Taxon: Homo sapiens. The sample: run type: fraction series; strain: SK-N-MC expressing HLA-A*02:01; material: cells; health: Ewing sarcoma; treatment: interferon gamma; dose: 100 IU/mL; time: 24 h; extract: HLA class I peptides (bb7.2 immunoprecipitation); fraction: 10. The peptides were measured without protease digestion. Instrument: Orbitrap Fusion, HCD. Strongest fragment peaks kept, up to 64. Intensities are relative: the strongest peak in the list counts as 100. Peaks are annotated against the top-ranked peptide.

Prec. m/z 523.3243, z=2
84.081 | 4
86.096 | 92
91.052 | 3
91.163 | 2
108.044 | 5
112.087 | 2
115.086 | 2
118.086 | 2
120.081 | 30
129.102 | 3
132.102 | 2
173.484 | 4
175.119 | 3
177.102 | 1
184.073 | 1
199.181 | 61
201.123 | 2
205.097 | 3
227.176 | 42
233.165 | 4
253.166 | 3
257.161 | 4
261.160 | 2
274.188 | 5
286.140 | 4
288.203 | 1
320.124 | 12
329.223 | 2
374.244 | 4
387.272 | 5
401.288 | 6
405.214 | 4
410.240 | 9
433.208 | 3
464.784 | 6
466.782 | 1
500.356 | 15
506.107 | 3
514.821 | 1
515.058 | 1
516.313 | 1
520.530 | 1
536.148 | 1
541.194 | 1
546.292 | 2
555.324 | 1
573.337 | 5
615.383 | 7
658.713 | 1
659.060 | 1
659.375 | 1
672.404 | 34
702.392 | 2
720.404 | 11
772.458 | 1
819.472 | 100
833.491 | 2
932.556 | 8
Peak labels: 118.086 is y1 +V | 274.188 is y2 +R | 387.272 is y3 +L | 500.356 is y4 +L | 615.383 is y5 +D | 672.404 is y6 +G | 819.472 is y7 +F | 410.240 is y7(2+) | 932.556 is y8 +L | 466.782 is y8(2+) | 227.176 is b2 +LL | 374.244 is b3 +F | 546.292 is b5 +GD | 659.375 is b6 +L | 772.458 is b7 +L | 464.784 is b8(2+) +R | 257.161 is y2-NH3 | 199.181 is a2 | 177.102 is int. FG-CO | 205.097 is int. FG | 233.165 is int. LF-CO | 261.160 is int. LF | 286.140 is int. GDL | 320.124 is int. FGD | 433.208 is int. LFGD | 86.096 is immonium L/I | 112.087 is immonium R-NH3 | 120.081 is immonium F
ID: LLFGDLLRV (prob. 99%)
Formula: C50H84N12O12
Calculated mass: 1044.6332 Da
Precursor error: +0.8 ppm
Explained intensity: 85%
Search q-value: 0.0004
Source protein: Cytoplasmic dynein 2 heavy chain 1 (DYNC2H1, Q8NCM8)
Precursor neutral mass: 1044.634 Da